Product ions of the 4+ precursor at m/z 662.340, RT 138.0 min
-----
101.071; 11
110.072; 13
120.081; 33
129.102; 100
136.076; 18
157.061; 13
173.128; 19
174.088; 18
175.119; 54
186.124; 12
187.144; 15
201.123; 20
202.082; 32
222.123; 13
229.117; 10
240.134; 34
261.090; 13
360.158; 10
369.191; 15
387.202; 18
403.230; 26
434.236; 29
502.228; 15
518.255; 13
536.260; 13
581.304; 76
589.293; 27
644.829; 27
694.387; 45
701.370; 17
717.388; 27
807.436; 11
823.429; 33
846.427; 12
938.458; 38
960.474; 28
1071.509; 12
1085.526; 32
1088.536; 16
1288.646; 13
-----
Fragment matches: 175.119 -> y1, 202.082 -> b2, 960.474 -> y8, 644.829 -> y11^2, 589.293 -> y5, 717.388 -> y6, 403.230 -> y3, 174.088 -> a2, 701.370 -> y12^2, 1088.536 -> y9, 536.260 -> y9-NH3^2, 518.255 -> y4, 1288.646 -> y11, 846.427 -> y7, 1071.509 -> y9-NH3, 101.071 -> immonium Q, 360.158 -> int(MEV)
Hits:
1. NSNVETLKMEVISLQNEKADLDR (99%)
Molecular formula: C110H188N32O41S | Explained intensity: 36% | Cleavages seen: 11 of 22 | Organism: Homo sapiens

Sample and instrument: Sample: Homo sapiens. Sample details: material: fibroblast cells; treatment: interleukin 1-beta; extract: nuclear protein fraction; method: data-dependent LC-MS/MS, Q Exactive, label-free. Protease used: trypsin. Note that fragmentation was by HCD.